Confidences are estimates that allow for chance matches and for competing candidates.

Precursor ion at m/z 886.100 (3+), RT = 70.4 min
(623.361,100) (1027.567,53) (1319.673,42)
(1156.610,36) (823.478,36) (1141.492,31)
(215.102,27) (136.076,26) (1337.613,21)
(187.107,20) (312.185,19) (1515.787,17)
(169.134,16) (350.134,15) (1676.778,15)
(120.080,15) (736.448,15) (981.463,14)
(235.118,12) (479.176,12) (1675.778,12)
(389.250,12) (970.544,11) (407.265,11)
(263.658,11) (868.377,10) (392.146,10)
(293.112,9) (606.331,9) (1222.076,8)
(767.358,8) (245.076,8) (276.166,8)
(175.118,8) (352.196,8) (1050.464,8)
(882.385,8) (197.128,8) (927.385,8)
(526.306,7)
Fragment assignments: 175.118 -> y(1) +R; 276.166 -> y(2) +T; 389.250 -> y(3) +L; 526.306 -> y(4) +H; 263.658 -> y(4)^2; 623.361 -> y(5) +P; 312.185 -> y(5)^2; 736.448 -> y(6) +L; 823.478 -> y(7) +S; 970.544 -> y(8) +F; 1027.567 -> y(9) +G; 1156.610 -> y(10) +E; 1319.673 -> y(11) +Y; 1515.787 -> y(13) +PV; 215.102 -> b(2) +VD; 868.377 -> b(9); 981.463 -> b(10) +I; 1141.492 -> b(11) +C(+57.02); 1337.613 -> b(13) +PV; 606.331 -> y(5)-NH3; 187.107 -> a(2); 169.134 -> int PV-CO; 197.128 -> int PV; 235.118 -> int PH; 293.112 -> int YE; 350.134 -> int YEG; 352.196 -> int THI; 120.080 -> F immonium; 136.076 -> Y immonium
Hits:
1) VDSGDGVTHIC(+57.02)PVYEGFSLPHLTR - 99%
Mods: carbamidomethylation on C11
Theoretical neutral mass: 2655.2751 Da
Protein match: Actin-related protein 2 (ACTR2, P61160)
Position in protein: 157-180
Protein's organism: Homo sapiens
Precursor neutral mass: 2655.278 Da
Order not shown by the fragments: V1-D2, S3-H9, P12-V13

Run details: Source species: Homo sapiens. Conditions of this sample: clinical group: histologically normal; time: adult; material: B cells; extract: basic reversed-phase peptide fractionation; method: basic reversed-phase fractionation, LTQ Orbitrap Elite; fraction: 20. Ion dissociation was performed by HCD.